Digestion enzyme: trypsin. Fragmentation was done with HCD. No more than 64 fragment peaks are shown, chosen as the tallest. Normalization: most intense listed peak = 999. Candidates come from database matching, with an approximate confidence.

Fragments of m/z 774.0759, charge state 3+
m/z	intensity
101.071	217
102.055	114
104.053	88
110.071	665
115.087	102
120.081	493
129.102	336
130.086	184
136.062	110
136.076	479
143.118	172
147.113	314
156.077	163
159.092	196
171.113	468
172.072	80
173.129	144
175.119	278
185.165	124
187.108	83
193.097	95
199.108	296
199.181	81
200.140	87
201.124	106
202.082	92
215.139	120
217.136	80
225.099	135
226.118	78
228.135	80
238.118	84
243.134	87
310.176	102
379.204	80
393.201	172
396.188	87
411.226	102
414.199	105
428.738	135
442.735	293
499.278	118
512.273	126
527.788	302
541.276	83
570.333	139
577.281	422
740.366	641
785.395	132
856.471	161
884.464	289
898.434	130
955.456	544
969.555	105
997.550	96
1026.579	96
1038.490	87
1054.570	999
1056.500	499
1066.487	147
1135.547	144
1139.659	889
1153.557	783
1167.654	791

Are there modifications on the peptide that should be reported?
No.

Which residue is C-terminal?
Lysine, i.e. K.

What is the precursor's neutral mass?
The m/z less the proton mass (1.00728), all multiplied by 3, is 2319.206 Da.

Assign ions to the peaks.
147.113: y1 | 310.176: y2 | 411.226: y3 | 512.273: y4 | 740.366: y6 | 898.434: y8 | 955.456: y9 | 1056.500: y10 | 1153.557: y11 | 577.281: y11++ | 199.108: b2 | 541.276: b5 | 785.395: b7 | 393.201: b7++ | 884.464: b8 | 442.735: b8++ | 997.550: b9 | 499.278: b9++ | 1054.570: b10 | 527.788: b10++ | 1167.654: b11 | 129.102: y1-H2O | 130.086: y1-NH3 | 1038.490: y10-H2O | 1135.547: y11-H2O | 171.113: a2 | 856.471: a8 | 969.555: a9 | 1026.579: a10 | 1139.659: a11 | 414.199: int PTGGT | 104.053: imm. M | 120.081: imm. F | 136.076: imm. Y

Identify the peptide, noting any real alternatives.
PTADRPFVLGLPTGGTPMTTYK
Match confidence: 99%

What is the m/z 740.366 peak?
The ion at m/z 740.366 is y6, corresponding to the last 6 residues (PMTTYK), charge 1+.

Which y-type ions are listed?
y1, y2, y3, y4, y6, y8, y9, y10 and y11.